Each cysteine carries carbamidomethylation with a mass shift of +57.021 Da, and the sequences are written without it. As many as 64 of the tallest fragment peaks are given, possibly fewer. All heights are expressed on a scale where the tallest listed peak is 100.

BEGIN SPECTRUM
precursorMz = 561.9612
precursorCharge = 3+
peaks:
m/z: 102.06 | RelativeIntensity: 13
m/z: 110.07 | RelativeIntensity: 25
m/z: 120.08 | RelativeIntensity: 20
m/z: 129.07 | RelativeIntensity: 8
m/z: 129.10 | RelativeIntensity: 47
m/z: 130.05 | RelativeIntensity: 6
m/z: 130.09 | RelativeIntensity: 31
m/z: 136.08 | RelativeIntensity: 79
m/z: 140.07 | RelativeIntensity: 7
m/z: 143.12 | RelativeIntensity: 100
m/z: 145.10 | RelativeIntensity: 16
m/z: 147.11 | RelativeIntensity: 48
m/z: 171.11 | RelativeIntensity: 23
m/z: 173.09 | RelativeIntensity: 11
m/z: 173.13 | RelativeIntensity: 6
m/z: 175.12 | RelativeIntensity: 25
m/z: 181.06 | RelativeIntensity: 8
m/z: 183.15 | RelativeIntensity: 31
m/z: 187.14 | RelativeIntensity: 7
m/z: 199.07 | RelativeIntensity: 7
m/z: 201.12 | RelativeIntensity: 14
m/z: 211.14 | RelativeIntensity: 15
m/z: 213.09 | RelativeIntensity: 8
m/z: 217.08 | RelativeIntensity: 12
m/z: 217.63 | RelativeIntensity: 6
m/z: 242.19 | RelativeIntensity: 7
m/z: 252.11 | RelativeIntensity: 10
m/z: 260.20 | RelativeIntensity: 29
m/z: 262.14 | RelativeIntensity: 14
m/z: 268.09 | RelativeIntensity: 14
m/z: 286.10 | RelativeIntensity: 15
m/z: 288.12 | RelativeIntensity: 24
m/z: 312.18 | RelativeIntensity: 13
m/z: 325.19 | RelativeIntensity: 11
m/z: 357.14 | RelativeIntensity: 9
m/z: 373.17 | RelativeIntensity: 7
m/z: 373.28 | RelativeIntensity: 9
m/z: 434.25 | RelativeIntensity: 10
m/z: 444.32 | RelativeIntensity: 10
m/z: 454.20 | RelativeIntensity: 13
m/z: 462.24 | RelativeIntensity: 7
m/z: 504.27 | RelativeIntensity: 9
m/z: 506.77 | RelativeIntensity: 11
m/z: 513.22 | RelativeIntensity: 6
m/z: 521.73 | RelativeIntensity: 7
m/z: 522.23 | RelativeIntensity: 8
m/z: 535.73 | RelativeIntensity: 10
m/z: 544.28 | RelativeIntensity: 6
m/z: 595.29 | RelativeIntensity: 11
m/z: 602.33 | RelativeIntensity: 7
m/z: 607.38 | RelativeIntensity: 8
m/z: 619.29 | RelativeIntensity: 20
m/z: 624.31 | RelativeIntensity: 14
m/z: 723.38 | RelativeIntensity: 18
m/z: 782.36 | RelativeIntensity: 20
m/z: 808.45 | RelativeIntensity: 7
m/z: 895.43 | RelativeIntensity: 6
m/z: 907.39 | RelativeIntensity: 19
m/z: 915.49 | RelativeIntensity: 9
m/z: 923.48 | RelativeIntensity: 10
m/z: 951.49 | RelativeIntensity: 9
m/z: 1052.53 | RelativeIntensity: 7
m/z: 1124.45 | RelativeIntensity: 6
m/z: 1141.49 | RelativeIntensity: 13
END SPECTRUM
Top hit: AVPLNHEDSNYALLK
Probability: 0.99
Runners-up: none found
Modified residues: none; Chemical formula: C75H118N20O24; Calculated mass: 1682.8628 Da; Error: -0.6 ppm; Intensity explained: 54%; Bond coverage: 10 of 14; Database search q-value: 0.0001; Source protein: 6-phosphogluconolactonase (ppm-1, Q7RYP0); Protein positions: 80-94; Order not shown by the fragments: A1-V2, P3-N5, S9-N10
Peaks accounted for: 102.06 [immonium E]; 110.07 [immonium H]; 129.10 [y1-H2O]; 130.09 [y1-NH3]; 136.08 [immonium Y]; 143.12 [a2]; 147.11 [y1]; 171.11 [b2]; 183.15 [internal-PL-CO]; 187.14 [y3 2+]; 211.14 [internal-PL]; 242.19 [y2-H2O]; 252.11 [internal-NH]; 260.20 [y2]; 325.19 [internal-PLN]; 373.28 [y3]; 444.32 [y4]; 462.24 [y8 2+]; 595.29 [y10 2+]; 607.38 [y5]; 808.45 [y7]; 923.48 [y8]; 1052.53 [y9]

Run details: The sample derives from Neurospora crassa. enzyme=trypsin. Recorded on Q Exactive.